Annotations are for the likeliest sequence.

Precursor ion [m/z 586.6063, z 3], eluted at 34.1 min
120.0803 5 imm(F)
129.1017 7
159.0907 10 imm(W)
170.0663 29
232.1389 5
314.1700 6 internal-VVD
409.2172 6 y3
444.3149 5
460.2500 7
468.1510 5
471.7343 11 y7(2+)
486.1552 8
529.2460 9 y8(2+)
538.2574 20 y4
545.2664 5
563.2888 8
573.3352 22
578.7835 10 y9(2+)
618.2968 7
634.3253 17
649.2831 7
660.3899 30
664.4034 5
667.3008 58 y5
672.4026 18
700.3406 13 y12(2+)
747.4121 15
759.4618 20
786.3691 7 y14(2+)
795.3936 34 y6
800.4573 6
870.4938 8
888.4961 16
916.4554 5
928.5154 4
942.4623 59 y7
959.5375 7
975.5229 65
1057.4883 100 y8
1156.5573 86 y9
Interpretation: WGDSGVVDFKEEFSR
Confidence: 0.99
Molecular formula: C79H112N20O26 | Calculated mass: 1756.8057 Da | Error: -4.9 ppm | Intensity explained: 57% | Cleavages seen: 9 of 14 | Protein: Sterol 14-demethylase (PPAR00522_LOCUS5680, A0A7S0UU60) | Protein positions: 161-175 | Measured neutral mass: 1756.797 Da | Order not fixed by the main ion series: G2-D3, S4-V6, F13-R15

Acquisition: Sample: Polytomella sp. SAG 198.80. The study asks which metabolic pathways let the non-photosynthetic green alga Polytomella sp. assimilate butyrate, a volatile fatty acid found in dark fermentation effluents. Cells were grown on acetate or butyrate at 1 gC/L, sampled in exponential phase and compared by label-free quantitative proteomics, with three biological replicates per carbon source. Conditions of this sample: strain: SAG 198.80; material: cells; medium: HAP medium with acetate (1 gC/L); time: exponential growth phase. Proteins were cut into peptides with trypsin. Which instrument? Q Exactive HF.